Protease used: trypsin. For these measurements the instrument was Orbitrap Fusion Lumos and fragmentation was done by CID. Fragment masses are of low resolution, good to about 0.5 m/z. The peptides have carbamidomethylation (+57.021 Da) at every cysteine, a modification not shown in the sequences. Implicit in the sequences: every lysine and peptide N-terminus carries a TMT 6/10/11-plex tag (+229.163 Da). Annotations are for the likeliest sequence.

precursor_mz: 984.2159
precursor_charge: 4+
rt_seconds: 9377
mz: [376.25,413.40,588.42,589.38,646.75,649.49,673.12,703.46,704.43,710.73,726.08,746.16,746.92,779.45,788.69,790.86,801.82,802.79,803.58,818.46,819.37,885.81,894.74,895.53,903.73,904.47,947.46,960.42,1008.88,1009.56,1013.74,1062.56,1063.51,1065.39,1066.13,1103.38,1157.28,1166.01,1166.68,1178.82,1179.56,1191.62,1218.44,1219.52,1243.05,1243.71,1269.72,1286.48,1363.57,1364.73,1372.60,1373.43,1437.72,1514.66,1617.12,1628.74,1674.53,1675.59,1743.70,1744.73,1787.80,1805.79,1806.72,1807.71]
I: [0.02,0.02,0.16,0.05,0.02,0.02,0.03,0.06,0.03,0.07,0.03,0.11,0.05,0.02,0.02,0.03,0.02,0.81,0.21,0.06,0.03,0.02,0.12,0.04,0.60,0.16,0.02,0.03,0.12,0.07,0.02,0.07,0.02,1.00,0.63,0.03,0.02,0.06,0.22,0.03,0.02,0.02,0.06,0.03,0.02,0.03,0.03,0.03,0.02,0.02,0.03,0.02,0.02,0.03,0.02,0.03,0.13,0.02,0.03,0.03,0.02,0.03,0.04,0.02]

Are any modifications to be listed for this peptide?
None.

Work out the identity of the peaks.
| m/z | ion |
|---|---|
| 376.25 | y1 |
| 588.42 | y3 |
| 703.46 | y4 |
| 818.46 | y5 |
| 947.46 | y6 |
| 1062.56 | y7 |
| 1191.62 | y8 |
| 1363.57 | y10 |
| 726.08 | y11 2+ |
| 1805.79 | y14 |
| 903.73 | y14 2+ |
| 1166.01 | y19 2+ |
| 779.45 | b5 |
| 746.16 | b12 2+ |
| 802.79 | b13 2+ |
| 1008.88 | b17 2+ |
| 1065.39 | b18 2+ |
| 1286.48 | b22 2+ |
| 1787.80 | y14-H2O |
| 589.38 | y3 isotope |
| 704.43 | y4 isotope |
| 819.37 | y5 isotope |
| 1063.51 | y7 isotope |
| 1364.73 | y10 isotope |
| 1806.72 | y14 isotope |

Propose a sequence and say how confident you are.
MLPHAPGVQMQAIPEDAIPEESGDEDEDDPDK
Est. probability: 99%

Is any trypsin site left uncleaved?
Zero missed sites.

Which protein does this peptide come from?
Histone deacetylase 1 (HDAC1, Q13547), residues 372 to 403.